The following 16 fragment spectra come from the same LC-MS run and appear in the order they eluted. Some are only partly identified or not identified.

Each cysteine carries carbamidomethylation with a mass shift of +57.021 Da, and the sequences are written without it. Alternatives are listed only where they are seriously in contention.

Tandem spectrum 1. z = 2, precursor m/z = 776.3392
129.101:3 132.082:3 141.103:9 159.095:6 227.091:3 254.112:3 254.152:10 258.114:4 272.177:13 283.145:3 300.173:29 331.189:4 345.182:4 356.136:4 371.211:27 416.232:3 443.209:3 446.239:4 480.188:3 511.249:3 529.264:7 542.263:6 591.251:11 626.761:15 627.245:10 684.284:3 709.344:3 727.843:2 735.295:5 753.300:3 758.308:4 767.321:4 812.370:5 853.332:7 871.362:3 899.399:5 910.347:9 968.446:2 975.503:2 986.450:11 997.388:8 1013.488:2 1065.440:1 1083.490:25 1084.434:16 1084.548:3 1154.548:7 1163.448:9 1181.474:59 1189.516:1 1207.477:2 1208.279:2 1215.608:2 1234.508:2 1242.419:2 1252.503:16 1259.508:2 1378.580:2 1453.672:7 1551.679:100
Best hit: LWAPSSGPEES(+79.97)PSK
How sure: 55%
Other possibilities: LWAPSSGPEESPS(+79.97)K (confidence 45%)
The doubt is over which residue is modified.
Labelled peaks for the leading candidate:
627.245,y5
853.332,y7 +PE
910.347,y8 +G
997.388,y9 +S
1084.434,y10 +S
1181.474,y11 +P
591.251,y11^2
1252.503,y12 +A
626.761,y12^2
300.173,b2 +LW
371.211,b3 +A
480.188,y4-H2O
529.264,y5-H3PO4
812.370,y8-H3PO4
899.399,y9-H3PO4
986.450,y10-H3PO4
1083.490,y11-H3PO4
1163.448,y11-H2O
1154.548,y12-H3PO4
1234.508,y12-H2O
272.177,a2
767.321,precursor-H2O^2
1551.679,precursor
159.095,W immonium

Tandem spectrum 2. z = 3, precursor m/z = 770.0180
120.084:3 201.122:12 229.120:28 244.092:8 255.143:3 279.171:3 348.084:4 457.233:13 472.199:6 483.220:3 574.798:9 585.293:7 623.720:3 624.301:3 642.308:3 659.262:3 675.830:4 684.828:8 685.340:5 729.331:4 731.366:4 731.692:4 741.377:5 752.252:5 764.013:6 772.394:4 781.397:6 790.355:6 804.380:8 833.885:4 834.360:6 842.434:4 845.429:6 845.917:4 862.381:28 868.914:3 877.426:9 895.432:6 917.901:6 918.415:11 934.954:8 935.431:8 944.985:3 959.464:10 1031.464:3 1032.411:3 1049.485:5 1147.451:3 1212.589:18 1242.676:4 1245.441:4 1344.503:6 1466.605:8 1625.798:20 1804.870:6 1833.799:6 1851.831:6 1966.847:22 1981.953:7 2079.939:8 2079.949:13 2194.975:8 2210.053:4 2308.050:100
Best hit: IDIDQGSLSS(+79.97)PRGPSQNM(+15.99)GPR
How sure: 65%
Other possibilities: IDIDQGSLS(+79.97)SPRGPSQNM(+15.99)GPR (confidence 10%); IDIDQGSLSSPRGPS(+79.97)QNM(+15.99)GPR (confidence 10%)
The doubt is over which residue is modified.
Labelled peaks for the leading candidate:
1212.589,y11
1466.605,y13 +SS(+79.97)
790.355,y14^2 +L
833.885,y15^2 +S
862.381,y16^2 +G
1851.831,y17 +Q
1966.847,y18 +D
2079.939,y19 +I
2194.975,y20 +D
229.120,b2 +ID
457.233,b4 +ID
585.293,b5 +Q
642.308,b6 +G
729.331,b7 +S
842.434,b8 +L
255.143,y2-NH3
684.828,y13-H3PO4^2
741.377,y14-H3PO4^2
1625.798,y16-H3PO4
1833.799,y17-H2O
877.426,y17-H3PO4^2
917.901,y17-NH3^2
934.954,y18-H3PO4^2
1981.953,y19-H3PO4
1031.464,y19-H2O^2
624.301,b6-H2O
201.122,a2
764.013,precursor-H2O^3
2308.050,precursor
244.092,DQ internal

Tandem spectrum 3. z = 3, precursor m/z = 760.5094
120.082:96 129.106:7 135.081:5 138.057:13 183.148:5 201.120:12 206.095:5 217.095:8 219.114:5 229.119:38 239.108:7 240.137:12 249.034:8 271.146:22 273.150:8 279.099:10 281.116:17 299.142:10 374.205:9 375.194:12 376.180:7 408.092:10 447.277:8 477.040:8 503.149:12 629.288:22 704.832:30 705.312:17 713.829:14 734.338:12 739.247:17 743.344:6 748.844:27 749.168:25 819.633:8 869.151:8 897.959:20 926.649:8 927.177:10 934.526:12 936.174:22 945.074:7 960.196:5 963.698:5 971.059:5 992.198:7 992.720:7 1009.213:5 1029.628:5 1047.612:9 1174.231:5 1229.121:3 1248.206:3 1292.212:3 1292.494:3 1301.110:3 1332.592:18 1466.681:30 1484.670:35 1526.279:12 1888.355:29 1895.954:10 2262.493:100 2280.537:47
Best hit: no peptide assigned

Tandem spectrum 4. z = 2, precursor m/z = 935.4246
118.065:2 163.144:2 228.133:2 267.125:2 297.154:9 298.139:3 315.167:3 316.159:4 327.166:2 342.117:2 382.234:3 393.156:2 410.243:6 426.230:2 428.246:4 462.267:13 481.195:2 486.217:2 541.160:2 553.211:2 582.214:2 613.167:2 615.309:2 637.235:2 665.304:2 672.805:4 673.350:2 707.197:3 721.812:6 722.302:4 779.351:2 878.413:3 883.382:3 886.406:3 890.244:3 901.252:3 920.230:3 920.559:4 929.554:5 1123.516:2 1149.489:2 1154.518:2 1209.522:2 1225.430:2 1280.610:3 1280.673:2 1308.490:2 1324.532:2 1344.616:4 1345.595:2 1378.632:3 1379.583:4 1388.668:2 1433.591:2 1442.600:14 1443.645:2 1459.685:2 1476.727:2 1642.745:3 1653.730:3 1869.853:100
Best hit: VQSLPQLM(+15.99)EQAM(+15.99)AS(+79.97)PK
How sure: 50%
Labelled peaks:
1442.600,y12
721.812,y12^2
1642.745,y14 +SL
228.133,b2 +VQ
315.167,b3 +S
428.246,b4 +L
1388.668,b12
1459.685,b13 +A
393.156,y3-H2O
1344.616,y12-H3PO4
672.805,y12-H3PO4^2
297.154,b3-H2O
298.139,b3-NH3
410.243,b4-H2O
1869.853,precursor

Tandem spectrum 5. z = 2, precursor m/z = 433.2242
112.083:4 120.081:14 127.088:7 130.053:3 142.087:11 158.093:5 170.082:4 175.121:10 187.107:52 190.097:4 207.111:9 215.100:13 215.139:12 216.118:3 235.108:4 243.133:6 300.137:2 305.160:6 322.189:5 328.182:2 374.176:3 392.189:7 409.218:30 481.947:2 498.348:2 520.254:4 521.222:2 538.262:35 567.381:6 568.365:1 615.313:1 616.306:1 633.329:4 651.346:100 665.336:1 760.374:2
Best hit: DVLESFR
How sure: 85%
Mods: none
Precursor mass error: -0.3 ppm
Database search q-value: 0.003
Labelled peaks:
175.121,y1 +R
322.189,y2 +F
409.218,y3 +S
538.262,y4 +E
651.346,y5 +L
215.100,b2 +DV
328.182,b3 +L
158.093,y1-NH3
305.160,y2-NH3
392.189,y3-NH3
520.254,y4-H2O
633.329,y5-H2O
187.107,a2
207.111,SF-CO internal
215.139,LE-CO internal
235.108,SF internal
243.133,LE internal
120.081,F immonium

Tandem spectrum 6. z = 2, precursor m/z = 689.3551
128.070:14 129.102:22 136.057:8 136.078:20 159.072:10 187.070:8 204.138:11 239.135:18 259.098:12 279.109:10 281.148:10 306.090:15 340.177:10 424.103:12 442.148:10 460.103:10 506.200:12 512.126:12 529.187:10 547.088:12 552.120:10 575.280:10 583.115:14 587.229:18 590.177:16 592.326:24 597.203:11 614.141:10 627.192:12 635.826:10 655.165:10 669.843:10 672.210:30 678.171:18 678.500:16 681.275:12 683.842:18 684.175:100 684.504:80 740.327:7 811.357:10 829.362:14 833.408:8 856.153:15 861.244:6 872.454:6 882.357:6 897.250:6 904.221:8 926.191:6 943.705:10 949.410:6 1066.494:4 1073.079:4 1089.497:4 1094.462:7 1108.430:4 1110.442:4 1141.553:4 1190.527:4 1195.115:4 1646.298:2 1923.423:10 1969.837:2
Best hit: unidentified

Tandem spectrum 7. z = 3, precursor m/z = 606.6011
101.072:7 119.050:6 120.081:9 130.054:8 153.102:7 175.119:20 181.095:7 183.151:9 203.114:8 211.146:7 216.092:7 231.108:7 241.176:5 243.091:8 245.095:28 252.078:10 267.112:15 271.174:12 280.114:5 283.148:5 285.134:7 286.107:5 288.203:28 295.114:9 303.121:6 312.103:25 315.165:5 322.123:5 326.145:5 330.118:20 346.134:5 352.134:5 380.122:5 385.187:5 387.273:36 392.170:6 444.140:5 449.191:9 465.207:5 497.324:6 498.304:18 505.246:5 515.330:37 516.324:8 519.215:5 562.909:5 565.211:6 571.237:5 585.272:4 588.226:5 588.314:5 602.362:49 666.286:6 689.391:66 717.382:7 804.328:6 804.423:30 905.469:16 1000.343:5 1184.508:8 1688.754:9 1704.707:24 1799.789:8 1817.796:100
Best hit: not identified

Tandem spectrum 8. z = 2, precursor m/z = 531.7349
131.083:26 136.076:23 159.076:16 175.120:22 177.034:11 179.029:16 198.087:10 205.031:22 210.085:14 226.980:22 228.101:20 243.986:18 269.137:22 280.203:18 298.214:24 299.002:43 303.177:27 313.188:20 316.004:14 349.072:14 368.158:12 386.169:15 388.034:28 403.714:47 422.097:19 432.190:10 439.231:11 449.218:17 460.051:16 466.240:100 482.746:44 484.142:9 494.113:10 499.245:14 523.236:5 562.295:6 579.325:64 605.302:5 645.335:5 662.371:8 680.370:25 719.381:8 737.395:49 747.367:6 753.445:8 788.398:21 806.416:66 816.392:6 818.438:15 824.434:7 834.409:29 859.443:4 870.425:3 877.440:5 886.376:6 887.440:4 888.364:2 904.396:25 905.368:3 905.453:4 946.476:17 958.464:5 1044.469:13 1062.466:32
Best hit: SAS(+79.97)GTLYQR
How sure: 99%
Mods: phosphorylation on S3
Precursor mass error: +0.9 ppm
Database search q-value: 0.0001
Labelled peaks:
175.120,y1 +R
303.177,y2 +Q
466.240,y3 +Y
579.325,y4 +L
680.370,y5 +T
737.395,y6 +G
904.396,y7 +S(+79.97)
159.076,b2 +SA
484.142,b5 +S(+79.97)GT
888.364,b8 +LYQ
449.218,y3-NH3
562.295,y4-NH3
662.371,y5-H2O
719.381,y6-H2O
806.416,y7-H3PO4
886.376,y7-H2O
403.714,y7-H3PO4^2
877.440,y8-H3PO4
439.231,y8-H3PO4^2
228.101,b3-H3PO4
386.169,b5-H3PO4
499.245,b6-H3PO4
131.083,a2
482.746,precursor-H3PO4^2
1062.466,precursor
136.076,Y immonium

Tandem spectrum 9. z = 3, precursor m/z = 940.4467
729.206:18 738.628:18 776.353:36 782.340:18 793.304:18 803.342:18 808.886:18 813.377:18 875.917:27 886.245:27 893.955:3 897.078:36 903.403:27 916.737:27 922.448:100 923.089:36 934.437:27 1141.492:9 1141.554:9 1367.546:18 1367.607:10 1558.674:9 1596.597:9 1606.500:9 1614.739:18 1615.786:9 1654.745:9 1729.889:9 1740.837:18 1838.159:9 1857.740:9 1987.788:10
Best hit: unassigned

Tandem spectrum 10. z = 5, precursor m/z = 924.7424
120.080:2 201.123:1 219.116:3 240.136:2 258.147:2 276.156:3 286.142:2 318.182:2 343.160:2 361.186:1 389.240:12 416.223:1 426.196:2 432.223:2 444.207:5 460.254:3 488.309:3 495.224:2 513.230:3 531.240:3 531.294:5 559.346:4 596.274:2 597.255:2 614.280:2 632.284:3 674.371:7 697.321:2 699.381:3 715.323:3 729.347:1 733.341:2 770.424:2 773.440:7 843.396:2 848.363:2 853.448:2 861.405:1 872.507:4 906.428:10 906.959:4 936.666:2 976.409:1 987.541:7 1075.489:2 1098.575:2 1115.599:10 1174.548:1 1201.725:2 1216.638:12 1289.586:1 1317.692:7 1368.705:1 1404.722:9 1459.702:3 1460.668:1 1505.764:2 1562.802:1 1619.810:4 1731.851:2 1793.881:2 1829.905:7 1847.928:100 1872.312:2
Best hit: unknown

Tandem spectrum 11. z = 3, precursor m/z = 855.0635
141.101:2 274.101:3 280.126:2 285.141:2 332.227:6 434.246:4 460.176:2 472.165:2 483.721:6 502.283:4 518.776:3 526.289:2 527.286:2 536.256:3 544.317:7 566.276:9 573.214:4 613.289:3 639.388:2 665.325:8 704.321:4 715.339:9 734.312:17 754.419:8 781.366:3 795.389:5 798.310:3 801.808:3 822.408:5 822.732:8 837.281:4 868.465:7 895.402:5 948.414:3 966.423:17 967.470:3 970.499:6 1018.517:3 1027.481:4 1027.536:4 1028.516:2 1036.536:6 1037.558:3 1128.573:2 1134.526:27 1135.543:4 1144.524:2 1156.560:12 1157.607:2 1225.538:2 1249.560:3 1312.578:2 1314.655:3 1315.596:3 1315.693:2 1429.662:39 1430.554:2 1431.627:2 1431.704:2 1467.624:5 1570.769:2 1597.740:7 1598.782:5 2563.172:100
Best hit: VGNLRVDSEGESADPAPASS(+79.97)PDGKK
How sure: 75%
Other possibilities: VGNLRVDSEGESADPAPAS(+79.97)SPDGKK (confidence 15%)
The doubt is over which residue is modified.
Labelled peaks for the leading candidate:
332.227,y3 +GKK
544.317,y5 +PD
966.423,y9
483.721,y9^2
1134.526,y11 +PA
1249.560,y12 +D
704.321,y14^2 +SA
639.388,b6
754.419,b7 +D
970.499,b9 +SE
1027.536,b10 +G
1156.560,b11 +E
1429.662,b14 +SAD
715.339,b14^2
1597.740,b16 +PA
526.289,y5-H2O
527.286,y5-NH3
868.465,y9-H3PO4
948.414,y9-H2O
1036.536,y11-H3PO4
518.776,y11-H3PO4^2
613.289,b12-H2O^2
1128.573,a11
822.408,precursor-H3PO4^3
2563.172,precursor

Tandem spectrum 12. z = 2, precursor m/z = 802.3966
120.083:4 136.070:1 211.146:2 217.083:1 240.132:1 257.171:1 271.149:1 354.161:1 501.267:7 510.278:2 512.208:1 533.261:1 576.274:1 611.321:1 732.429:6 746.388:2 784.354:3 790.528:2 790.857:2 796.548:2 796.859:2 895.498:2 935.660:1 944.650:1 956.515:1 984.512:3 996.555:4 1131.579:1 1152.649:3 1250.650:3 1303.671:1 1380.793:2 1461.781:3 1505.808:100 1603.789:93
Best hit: (+42.01)-T(+79.97)IDRTYPIFTVR
How sure: 90%
Mods: acetylation on the N-terminus and phosphorylation on T1
Precursor mass error: -1.3 ppm
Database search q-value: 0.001
Labelled peaks:
732.429,y6
895.498,y7 +Y
996.555,y8 +T
1152.649,y9 +R
1250.650,y10-NH3
354.161,b3-H3PO4
611.321,b5-H3PO4
984.512,b8-H3PO4
1131.579,b9-H3PO4
1603.789,precursor
120.083,F immonium

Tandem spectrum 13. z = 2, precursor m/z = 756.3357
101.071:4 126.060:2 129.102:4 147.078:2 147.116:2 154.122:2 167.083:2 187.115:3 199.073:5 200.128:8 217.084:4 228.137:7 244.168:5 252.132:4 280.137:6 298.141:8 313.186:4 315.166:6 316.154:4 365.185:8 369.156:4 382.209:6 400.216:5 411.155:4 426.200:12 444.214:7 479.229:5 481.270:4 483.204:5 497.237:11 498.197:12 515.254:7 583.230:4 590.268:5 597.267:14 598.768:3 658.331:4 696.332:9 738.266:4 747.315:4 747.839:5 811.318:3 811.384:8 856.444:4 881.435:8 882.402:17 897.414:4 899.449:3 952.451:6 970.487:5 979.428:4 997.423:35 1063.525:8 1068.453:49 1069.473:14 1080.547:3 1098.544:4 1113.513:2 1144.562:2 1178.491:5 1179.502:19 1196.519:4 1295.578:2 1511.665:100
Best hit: ESVQADADVVSS(+79.97)PK
How sure: 90%
Other possibilities: ESVQADADVVS(+79.97)SPK (confidence 5%)
The doubt is over which residue is modified.
Mods: phosphorylation on S12
Precursor mass error: +1.1 ppm
Labelled peaks for the leading candidate:
147.116,y1 +K
244.168,y2 +P
498.197,y4 +SS(+79.97)
597.267,y5 +V
696.332,y6 +V
882.402,y8 +AD
997.423,y9 +D
1068.453,y10 +A
1196.519,y11 +Q
598.768,y11^2
1295.578,y12 +V
217.084,b2 +ES
316.154,b3 +V
444.214,b4 +Q
515.254,b5 +A
129.102,y1-H2O
313.186,y3-H3PO4
400.216,y4-H3PO4
899.449,y9-H3PO4
979.428,y9-H2O
970.487,y10-H3PO4
1098.544,y11-H3PO4
1178.491,y11-H2O
1179.502,y11-NH3
199.073,b2-H2O
298.141,b3-H2O
426.200,b4-H2O
497.237,b5-H2O
897.414,b9-H2O
747.839,precursor-NH3^2
1511.665,precursor
228.137,VQ internal
315.166,SVQ internal
101.071,Q immonium

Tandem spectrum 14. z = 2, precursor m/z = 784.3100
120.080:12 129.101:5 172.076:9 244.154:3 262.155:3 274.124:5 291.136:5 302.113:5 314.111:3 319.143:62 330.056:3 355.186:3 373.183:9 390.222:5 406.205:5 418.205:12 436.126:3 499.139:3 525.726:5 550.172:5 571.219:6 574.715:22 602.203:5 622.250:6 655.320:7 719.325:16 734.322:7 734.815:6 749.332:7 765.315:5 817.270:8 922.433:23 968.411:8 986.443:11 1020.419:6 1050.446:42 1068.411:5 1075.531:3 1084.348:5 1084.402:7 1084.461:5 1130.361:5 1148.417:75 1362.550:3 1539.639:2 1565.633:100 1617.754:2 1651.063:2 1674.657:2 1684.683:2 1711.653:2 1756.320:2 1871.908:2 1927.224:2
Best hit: unassigned

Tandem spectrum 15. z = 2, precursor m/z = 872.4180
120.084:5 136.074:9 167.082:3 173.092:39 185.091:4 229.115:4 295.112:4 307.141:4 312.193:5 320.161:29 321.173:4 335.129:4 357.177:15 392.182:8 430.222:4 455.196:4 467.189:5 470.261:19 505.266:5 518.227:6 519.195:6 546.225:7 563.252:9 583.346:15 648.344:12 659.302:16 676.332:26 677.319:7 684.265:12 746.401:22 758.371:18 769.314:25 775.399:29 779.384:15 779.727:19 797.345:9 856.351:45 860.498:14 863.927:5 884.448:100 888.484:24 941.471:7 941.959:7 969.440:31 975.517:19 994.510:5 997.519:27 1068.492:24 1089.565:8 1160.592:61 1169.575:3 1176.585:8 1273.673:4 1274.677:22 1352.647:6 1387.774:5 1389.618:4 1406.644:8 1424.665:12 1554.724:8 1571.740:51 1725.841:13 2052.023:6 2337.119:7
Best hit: unassigned

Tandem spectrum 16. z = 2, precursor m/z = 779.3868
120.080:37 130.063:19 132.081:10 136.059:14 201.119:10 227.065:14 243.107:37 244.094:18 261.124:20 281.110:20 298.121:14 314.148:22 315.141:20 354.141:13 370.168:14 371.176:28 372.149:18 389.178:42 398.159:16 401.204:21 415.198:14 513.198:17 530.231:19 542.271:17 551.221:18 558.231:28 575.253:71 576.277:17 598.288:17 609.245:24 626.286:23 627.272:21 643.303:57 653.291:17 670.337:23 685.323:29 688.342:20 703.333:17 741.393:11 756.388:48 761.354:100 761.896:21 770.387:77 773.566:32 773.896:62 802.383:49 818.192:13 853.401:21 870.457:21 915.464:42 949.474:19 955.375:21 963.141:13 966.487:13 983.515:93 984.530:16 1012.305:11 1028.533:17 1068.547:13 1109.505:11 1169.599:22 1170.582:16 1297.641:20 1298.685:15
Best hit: unassigned

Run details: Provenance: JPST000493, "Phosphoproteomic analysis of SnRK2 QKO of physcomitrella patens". Recorded for this sample: organism: Physcomitrella patens. Protein digestion was performed with trypsin. The experiment used TripleTOF 5600 as its mass spectrometer.